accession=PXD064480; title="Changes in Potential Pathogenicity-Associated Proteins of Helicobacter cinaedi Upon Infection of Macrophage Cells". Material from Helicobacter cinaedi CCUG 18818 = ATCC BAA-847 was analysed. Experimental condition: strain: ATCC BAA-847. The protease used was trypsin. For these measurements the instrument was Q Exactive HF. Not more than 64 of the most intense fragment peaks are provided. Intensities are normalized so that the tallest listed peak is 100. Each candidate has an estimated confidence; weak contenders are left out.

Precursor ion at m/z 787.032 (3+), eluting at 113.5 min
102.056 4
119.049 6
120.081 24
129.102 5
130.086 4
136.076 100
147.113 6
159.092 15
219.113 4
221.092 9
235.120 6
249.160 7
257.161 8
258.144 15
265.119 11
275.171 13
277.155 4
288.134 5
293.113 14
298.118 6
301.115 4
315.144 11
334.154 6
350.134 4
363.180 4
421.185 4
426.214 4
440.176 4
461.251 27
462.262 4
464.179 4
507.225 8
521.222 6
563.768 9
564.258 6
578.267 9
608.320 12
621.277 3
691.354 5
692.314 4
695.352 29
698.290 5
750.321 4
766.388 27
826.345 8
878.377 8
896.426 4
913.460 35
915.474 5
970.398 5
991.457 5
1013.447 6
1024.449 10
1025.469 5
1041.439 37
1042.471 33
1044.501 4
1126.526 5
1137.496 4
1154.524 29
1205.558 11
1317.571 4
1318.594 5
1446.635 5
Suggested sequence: YGENPHQSGALYEFASFWQK, probability 0.99
PTMs: none | Elemental formula: C110H147N27O32 | Share of listed intensity explained: 80% | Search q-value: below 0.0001 | Precursor neutral mass: 2358.074 Da
Fragment assignments:
y1 147.113
y2 275.171
y3 461.251
y4 608.320
y5 695.352
y6 766.388
y7 913.460
y9 1205.558
b2 221.092
b3 350.134
b4 464.179
b6 698.290
b7 826.345
b9 970.398
b10 1041.439
b10++ 521.222
b11 1154.524
b13 1446.635
y1-H2O 129.102
y1-NH3 130.086
y2-H2O 257.161
y2-NH3 258.144
y7-NH3 896.426
y8-NH3 1025.469
b11-NH3 1137.496
a10 1013.447
a11 1126.526
internal FA 219.113
internal PH 235.120
internal LY-CO 249.160
internal YE-CO 265.119
internal LY 277.155
internal YE 293.113
internal GEN 301.115
internal WQ 315.144
internal FW 334.154
internal PHQ 363.180
internal SFW 421.185
internal PHQSGA 578.267
Imm-E 102.056
Imm-F 120.081
Imm-Y 136.076
Imm-W 159.092